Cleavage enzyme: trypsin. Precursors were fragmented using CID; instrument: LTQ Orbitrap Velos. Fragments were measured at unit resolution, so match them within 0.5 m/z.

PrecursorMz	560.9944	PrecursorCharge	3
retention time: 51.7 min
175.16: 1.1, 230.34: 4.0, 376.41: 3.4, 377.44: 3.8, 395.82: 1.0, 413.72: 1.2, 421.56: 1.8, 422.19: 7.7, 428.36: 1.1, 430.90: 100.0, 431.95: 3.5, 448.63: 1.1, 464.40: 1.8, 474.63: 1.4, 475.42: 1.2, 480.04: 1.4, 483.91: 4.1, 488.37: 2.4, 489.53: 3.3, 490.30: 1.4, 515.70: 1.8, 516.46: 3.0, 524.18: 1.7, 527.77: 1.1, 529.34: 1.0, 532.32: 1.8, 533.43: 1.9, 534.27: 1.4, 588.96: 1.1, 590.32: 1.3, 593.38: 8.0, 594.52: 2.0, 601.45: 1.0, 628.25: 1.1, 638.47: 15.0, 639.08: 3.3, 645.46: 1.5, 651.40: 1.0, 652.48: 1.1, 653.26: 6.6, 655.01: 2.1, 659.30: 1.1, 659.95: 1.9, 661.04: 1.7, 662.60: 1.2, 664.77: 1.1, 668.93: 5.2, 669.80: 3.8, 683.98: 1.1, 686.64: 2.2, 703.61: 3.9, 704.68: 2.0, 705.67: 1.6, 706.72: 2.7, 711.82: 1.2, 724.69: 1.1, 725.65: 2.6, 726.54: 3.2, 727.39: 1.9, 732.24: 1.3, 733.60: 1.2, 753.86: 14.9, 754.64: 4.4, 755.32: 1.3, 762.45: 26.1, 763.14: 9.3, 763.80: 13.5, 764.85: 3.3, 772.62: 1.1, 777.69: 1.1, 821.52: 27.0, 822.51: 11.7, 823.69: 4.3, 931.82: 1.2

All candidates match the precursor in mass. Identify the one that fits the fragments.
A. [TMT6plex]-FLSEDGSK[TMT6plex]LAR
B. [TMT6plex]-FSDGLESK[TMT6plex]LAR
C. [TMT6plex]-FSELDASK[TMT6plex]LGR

C: [TMT6plex]-FSELDASK[TMT6plex]LGR. How many b and y ions match? 9 for A, 5 for B and 12 for C.

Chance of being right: 99%
Fragment ions:
y6++ 430.90
y7++ 488.37
y10++ 653.26
b1+ 377.44
b3+ 593.38
b5+ 821.52
b8++ 668.93
b9++ 725.65
b10++ 753.86
b3+ isotope 594.52
b5+ isotope 822.51